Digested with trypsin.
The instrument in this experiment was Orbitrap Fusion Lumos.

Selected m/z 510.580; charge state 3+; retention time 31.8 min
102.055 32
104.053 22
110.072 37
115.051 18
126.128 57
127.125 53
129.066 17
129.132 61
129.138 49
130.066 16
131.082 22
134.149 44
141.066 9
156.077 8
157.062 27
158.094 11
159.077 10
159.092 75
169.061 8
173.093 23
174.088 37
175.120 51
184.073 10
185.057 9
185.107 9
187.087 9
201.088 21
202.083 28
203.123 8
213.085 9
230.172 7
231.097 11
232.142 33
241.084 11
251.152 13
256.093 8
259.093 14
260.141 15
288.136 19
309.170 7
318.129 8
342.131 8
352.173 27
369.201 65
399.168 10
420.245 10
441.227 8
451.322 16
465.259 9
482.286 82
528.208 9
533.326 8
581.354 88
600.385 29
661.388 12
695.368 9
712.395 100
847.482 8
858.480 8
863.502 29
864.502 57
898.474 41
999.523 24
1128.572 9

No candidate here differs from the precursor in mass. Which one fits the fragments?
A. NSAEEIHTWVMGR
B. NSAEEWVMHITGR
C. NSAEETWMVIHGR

Answer: C
b and y ion matches: 5 for A, 5 for B and 10 for C.

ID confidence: firm
Interpreted peaks: 712.40 y6; 581.35 y5; 482.29 y4; 159.09 immonium W; 369.20 y3; 175.12 y1; 898.47 y7; 110.07 immonium H; 174.09 a2; 232.14 y2; 102.06 immonium E; 202.08 b2; 352.17 y3-NH3; 999.52 y8; 173.09 internal AE-CO; 131.08 internal SA-CO; 104.05 immonium M; 201.09 internal AE; 288.14 internal TW; 260.14 internal TW-CO; 259.09 internal EE; 251.15 internal IH; 241.08 internal EE-H2O; 231.10 internal ET; 158.09 y1-NH3; 159.08 internal SA; 184.07 b2-H2O; 141.07 internal SA-H2O; 1128.57 y9; 465.26 y4-NH3; 695.37 y6-NH3; 185.06 b2-NH3; 441.23 y7-NH3(2+); 318.13 internal WM; 256.09 b3-NH3